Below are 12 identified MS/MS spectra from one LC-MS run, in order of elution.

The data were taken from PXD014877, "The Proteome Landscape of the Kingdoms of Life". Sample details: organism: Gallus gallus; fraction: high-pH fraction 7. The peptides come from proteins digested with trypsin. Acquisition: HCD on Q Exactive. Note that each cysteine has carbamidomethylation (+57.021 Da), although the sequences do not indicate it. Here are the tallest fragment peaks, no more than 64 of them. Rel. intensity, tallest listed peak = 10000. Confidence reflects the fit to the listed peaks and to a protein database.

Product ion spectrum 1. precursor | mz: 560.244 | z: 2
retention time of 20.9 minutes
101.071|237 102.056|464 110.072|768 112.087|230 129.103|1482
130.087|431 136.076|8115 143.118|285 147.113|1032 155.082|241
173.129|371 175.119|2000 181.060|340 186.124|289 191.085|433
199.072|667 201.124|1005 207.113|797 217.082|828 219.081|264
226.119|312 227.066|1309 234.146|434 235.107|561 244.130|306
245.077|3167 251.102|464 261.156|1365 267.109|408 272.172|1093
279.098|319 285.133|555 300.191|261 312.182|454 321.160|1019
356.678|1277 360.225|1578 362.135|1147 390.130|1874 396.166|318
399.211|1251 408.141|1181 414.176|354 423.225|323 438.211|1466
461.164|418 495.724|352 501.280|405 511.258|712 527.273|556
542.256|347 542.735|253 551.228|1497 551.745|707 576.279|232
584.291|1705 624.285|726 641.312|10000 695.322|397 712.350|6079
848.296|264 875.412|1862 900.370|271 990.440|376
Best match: EDYAGGQSHR (very high)
Ions assigned:
175.119 y1
312.182 y2
399.211 y3
527.273 y4
584.291 y5
641.312 y6
321.160 y6^2
712.350 y7
356.678 y7^2
875.412 y8
438.211 y8^2
990.440 y9
495.724 y9^2
245.077 b2
408.141 b3
624.285 y6-NH3
695.322 y7-NH3
227.066 b2-H2O
390.130 b3-H2O
461.164 b4-H2O
102.056 a1
217.082 a2
207.113 int YA-CO
235.107 int YA
251.102 int DY-CO
279.098 int DY
101.071 immonium Q
110.072 immonium H
112.087 immonium R-NH3
136.076 immonium Y

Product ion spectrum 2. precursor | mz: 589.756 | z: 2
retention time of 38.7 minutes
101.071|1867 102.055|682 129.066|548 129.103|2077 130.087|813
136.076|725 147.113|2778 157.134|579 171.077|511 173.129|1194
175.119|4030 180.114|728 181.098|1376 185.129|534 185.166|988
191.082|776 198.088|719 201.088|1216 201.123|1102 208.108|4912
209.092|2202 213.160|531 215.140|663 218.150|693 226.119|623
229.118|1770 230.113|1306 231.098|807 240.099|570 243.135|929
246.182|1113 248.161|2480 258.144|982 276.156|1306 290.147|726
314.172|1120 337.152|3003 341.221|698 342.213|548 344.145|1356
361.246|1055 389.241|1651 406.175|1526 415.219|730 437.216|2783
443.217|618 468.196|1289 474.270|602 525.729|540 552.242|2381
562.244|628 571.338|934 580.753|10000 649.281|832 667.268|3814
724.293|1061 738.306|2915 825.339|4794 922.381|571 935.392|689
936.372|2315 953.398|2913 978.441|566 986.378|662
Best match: QPQSADDFDR (very high)
Ions assigned:
175.119 y1
290.147 y2
437.216 y3
552.242 y4
667.268 y5
738.306 y6
825.339 y7
953.398 y8
525.729 y9^2
226.119 b2
935.392 y8-H2O
936.372 y8-NH3
468.196 y8-H2O^2
208.108 b2-H2O
209.092 b2-NH3
337.152 b3-NH3
724.293 b7-H2O
986.378 b9-H2O
101.071 a1
580.753 prec-H2O^2

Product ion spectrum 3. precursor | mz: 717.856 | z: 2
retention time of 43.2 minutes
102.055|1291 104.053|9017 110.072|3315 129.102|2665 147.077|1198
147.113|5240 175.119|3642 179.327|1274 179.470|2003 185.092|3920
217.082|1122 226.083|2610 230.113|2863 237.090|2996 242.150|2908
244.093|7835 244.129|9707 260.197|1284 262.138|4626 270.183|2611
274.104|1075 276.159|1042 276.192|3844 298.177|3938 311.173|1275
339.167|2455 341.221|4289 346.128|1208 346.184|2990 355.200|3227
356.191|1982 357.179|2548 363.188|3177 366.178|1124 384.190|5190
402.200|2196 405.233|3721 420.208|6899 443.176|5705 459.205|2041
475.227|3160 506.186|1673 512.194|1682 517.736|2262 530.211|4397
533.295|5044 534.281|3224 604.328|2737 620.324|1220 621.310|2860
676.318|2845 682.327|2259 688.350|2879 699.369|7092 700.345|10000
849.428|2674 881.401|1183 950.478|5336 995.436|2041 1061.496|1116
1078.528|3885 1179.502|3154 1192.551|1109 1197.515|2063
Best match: ENIQTTQSTAVDK (very high)
Ions assigned:
147.113 y1
262.138 y2
533.295 y5
620.324 y6
849.428 y8
950.478 y9
1078.528 y10
244.093 b2
357.179 b3
129.102 y1-H2O
244.129 y2-H2O
366.178 y7-NH3^2
1061.496 y10-NH3
226.083 b2-H2O
339.167 b3-H2O
102.055 a1
356.191 int NIQ

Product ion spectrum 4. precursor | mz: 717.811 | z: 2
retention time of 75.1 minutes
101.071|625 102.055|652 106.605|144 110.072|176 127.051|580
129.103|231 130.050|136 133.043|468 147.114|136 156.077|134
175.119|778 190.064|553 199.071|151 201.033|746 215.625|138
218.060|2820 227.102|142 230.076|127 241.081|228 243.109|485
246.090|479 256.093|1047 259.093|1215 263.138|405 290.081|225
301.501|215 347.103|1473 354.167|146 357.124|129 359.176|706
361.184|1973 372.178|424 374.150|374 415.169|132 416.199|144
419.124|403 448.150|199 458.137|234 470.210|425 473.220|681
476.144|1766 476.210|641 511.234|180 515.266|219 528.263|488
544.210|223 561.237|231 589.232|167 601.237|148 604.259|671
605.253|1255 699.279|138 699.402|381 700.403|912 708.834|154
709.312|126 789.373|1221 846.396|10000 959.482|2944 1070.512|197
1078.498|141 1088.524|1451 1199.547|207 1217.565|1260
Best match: GCEEIGALEDGER (very high)
Ions assigned:
175.119 y1
361.184 y3
476.210 y4
605.253 y5
789.373 y7
846.396 y8
959.482 y9
1088.524 y10
1217.565 y11
218.060 b2
347.103 b3
476.144 b4
589.232 b5
1070.512 y10-H2O
1199.547 y11-H2O
458.137 b4-H2O
699.279 b7-H2O
190.064 a2
448.150 a4
561.237 a5
241.081 int EE-H2O
259.093 int EE
290.081 int CE
354.167 int EEI-H2O
372.178 int EEI
419.124 int CEE
102.055 immonium E
133.043 immonium C(cam)

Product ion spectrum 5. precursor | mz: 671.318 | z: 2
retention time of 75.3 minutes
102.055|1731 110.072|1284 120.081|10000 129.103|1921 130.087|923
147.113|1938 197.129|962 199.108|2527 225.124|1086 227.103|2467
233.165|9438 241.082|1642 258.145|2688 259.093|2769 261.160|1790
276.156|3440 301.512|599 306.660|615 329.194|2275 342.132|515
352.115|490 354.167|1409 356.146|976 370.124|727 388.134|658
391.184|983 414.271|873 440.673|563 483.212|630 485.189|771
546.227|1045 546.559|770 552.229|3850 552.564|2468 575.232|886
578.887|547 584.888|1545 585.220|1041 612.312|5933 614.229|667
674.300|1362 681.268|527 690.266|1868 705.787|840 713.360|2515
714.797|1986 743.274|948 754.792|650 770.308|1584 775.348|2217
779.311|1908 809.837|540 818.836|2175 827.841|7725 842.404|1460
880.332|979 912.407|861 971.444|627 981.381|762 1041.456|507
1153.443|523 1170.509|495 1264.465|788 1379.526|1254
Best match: QLEEETPADGPR (high)
Ions assigned:
329.194 y3
612.312 y6
306.660 y6^2
713.360 y7
842.404 y8
971.444 y9
225.124 b2-NH3
354.167 b3-NH3
483.212 b4-NH3
102.055 immonium E

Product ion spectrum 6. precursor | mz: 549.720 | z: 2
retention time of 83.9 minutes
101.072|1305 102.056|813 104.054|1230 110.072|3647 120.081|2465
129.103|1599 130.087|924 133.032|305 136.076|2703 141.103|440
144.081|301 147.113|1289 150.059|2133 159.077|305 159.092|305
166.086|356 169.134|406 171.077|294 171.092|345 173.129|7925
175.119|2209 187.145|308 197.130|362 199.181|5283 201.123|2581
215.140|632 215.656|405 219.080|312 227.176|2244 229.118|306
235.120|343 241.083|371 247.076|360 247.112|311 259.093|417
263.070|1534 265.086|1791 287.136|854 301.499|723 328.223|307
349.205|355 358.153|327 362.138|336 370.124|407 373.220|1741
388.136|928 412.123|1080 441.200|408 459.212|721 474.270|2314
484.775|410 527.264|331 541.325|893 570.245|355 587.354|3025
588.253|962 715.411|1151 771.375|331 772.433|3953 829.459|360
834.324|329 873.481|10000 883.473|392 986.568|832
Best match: TVEEEVM[Oxidation]DM (very high)
Ions assigned:
150.059 y1
265.086 y2
412.123 y3
201.123 b2
459.212 b4
588.253 b5
247.076 y2-H2O
834.324 y7-CH4SO
441.200 b4-H2O
570.245 b5-H2O
173.129 a2
362.138 int VM[Oxidation]D
370.124 int EEE-H2O
388.136 int EEE
102.056 immonium E
104.054 immonium M

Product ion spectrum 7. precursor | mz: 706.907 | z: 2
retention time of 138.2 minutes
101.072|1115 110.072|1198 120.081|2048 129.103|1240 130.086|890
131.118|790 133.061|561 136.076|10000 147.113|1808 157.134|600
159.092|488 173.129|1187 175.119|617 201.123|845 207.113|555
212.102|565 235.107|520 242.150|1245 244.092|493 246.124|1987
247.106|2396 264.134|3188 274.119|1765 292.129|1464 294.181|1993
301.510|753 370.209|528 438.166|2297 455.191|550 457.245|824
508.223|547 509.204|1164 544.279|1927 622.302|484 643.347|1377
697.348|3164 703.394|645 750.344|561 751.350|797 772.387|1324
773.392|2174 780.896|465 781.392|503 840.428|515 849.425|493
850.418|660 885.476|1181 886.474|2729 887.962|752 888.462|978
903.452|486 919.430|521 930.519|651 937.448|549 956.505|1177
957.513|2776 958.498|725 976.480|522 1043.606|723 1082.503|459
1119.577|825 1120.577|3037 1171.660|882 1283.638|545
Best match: LQQLNIDITNIK (high)
Ions assigned:
147.113 y1
703.394 y6
930.519 y8
1043.606 y9
1171.660 y10
242.150 b2
370.209 b3
129.103 y1-H2O
130.086 y1-NH3
457.245 y8-NH3^2
101.072 immonium Q

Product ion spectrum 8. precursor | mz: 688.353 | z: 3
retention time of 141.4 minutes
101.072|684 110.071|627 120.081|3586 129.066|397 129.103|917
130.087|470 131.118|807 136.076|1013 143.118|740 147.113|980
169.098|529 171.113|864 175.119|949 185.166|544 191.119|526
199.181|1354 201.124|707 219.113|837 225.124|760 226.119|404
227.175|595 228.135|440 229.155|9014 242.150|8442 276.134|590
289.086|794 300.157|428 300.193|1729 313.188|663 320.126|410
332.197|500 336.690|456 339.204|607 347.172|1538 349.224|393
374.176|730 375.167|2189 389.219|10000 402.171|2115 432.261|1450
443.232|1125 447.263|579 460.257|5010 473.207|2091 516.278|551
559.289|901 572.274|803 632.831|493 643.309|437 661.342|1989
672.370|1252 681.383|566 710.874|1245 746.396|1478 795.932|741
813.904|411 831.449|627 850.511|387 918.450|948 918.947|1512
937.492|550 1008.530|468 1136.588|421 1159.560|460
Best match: [Acetyl]-MDLAVAVGGAGAAQQHQQLR (very high)
Ions assigned:
175.119 y1
681.383 y5
937.492 y7
1008.530 y8
1136.588 y10
632.831 y12^2
661.342 y13^2
710.874 y14^2
746.396 y15^2
795.932 y16^2
831.449 y17^2
289.086 b2
402.171 b3
473.207 b4
572.274 b5
643.309 b6
374.176 a3
101.072 immonium Q
110.071 immonium H

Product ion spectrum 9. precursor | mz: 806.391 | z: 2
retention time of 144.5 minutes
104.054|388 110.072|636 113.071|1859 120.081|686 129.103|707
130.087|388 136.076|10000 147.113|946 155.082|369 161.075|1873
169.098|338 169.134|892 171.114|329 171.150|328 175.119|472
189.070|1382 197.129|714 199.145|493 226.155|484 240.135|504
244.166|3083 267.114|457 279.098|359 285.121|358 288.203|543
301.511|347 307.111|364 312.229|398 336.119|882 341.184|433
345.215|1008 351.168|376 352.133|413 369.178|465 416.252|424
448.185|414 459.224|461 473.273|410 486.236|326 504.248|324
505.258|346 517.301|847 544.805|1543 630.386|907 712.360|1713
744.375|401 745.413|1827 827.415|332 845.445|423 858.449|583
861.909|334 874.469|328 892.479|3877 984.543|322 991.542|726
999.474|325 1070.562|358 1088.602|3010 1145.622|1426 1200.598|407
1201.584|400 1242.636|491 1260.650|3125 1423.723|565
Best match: GMYDGPVFDLTATPK (very high)
Ions assigned:
147.113 y1
244.166 y2
345.215 y3
416.252 y4
517.301 y5
630.386 y6
745.413 y7
892.479 y8
991.542 y9
1088.602 y10
544.805 y10^2
1145.622 y11
1260.650 y12
1423.723 y13
712.360 y13^2
189.070 b2
352.133 b3
129.103 y1-H2O
130.087 y1-NH3
226.155 y2-H2O
874.469 y8-H2O
1242.636 y12-H2O
161.075 a2
155.082 int GP
169.134 int PV-CO
197.129 int PV
279.098 int YD
336.119 int YDG
369.178 int DGPV
459.224 int PVFD
104.054 immonium M
120.081 immonium F
136.076 immonium Y

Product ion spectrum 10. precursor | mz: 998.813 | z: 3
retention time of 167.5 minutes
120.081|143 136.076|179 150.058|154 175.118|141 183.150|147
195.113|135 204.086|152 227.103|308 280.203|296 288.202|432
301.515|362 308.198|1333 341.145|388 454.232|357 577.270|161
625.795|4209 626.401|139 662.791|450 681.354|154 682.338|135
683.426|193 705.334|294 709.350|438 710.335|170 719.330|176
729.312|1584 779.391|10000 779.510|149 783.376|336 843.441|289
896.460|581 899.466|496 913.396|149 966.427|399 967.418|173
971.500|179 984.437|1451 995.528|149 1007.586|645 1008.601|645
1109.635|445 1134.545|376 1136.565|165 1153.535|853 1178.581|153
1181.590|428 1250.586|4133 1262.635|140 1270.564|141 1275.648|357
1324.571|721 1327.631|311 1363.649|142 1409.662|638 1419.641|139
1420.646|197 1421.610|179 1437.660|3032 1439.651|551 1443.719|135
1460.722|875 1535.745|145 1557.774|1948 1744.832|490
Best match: CHFGNLPSAPEGGLPPLPPCSFTGSEIR (high)
Ions assigned:
175.118 y1
288.202 y2
896.460 y8
1153.535 y10
577.270 y10^2
1250.586 y11
625.795 y11^2
1363.649 y12
682.338 y12^2
1460.722 y13
1557.774 y14
779.391 y14^2
1275.648 y25^2
729.312 b6
913.396 b8
984.437 b9
1324.571 b13
662.791 b13^2
1437.660 b14
719.330 b14^2
1744.832 b17
1181.590 y23-NH3^2
966.427 b9-H2O
967.418 b9-NH3
1419.641 b14-H2O
1420.646 b14-NH3
710.335 b14-H2O^2
1409.662 a14
195.113 int PP
227.103 int PE
308.198 int LPP
341.145 int PEGG
454.232 int PEGGL
120.081 immonium F

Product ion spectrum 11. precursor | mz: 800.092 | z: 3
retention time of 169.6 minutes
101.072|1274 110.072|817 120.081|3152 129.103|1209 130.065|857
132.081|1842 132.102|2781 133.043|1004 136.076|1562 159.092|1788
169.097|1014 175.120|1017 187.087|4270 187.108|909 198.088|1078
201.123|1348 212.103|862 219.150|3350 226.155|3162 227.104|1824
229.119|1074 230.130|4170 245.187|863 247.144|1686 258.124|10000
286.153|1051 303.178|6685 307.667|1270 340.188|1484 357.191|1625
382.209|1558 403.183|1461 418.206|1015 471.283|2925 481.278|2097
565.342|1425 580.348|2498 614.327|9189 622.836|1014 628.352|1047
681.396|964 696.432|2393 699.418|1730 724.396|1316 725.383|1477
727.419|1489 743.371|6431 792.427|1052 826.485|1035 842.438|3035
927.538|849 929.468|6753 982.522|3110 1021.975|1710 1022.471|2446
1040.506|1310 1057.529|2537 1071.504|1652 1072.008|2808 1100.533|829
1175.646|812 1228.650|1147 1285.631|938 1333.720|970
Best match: FVPNGLVVTSVDIQSVEPVDQR (very high)
Ions assigned:
175.120 y1
303.178 y2
418.206 y3
614.327 y5
307.667 y5^2
743.371 y6
842.438 y7
929.468 y8
1057.529 y9
1285.631 y11
247.144 b2
628.352 b6
727.419 b7
826.485 b8
927.538 b9
1228.650 b12
286.153 y2-NH3
1040.506 y9-NH3
219.150 a2
699.418 a7
382.209 int PNGL
403.183 int TSVD
481.278 int PNGLV
580.348 int PNGLVV
101.072 immonium Q
120.081 immonium F

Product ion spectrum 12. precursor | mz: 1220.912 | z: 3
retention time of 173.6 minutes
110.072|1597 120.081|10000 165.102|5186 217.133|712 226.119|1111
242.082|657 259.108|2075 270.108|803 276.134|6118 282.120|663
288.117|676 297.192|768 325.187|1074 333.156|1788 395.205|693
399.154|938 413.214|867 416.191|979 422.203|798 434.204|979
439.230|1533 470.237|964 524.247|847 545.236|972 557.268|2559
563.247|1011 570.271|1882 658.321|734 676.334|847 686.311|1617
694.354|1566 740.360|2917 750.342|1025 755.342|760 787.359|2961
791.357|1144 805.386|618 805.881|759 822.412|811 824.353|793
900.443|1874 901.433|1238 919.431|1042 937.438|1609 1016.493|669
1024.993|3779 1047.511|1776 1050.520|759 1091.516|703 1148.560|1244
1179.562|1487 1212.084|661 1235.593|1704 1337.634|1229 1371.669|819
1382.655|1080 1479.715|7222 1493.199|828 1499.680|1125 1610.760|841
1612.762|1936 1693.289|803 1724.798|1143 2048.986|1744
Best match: FQGTELDQGLESGHIPGAVNMPFSTFLTESGHEK (very high)
Ions assigned:
413.214 y3
470.237 y4
557.268 y5
686.311 y6
787.359 y7
900.443 y8
1047.511 y9
1148.560 y10
1235.593 y11
1382.655 y12
1479.715 y13
740.360 y13^2
1610.760 y14
805.881 y14^2
1724.798 y15
2048.986 y19
1024.993 y19^2
1371.669 y26^2
1493.199 y28^2
276.134 b2
333.156 b3
434.204 b4
563.247 b5
676.334 b6
791.357 b7
1499.680 b14
750.342 b14^2
1612.762 b15
1091.516 b21^2
1693.289 b32^2
395.205 y3-H2O
259.108 b2-NH3
416.191 b4-H2O
545.236 b5-H2O
658.321 b6-H2O
226.119 int PGA
270.108 int GTE-H2O
282.120 int SGH
288.117 int GTE
325.187 int PGAV
439.230 int PGAVN
570.271 int PGAVNM
110.072 immonium H
120.081 immonium F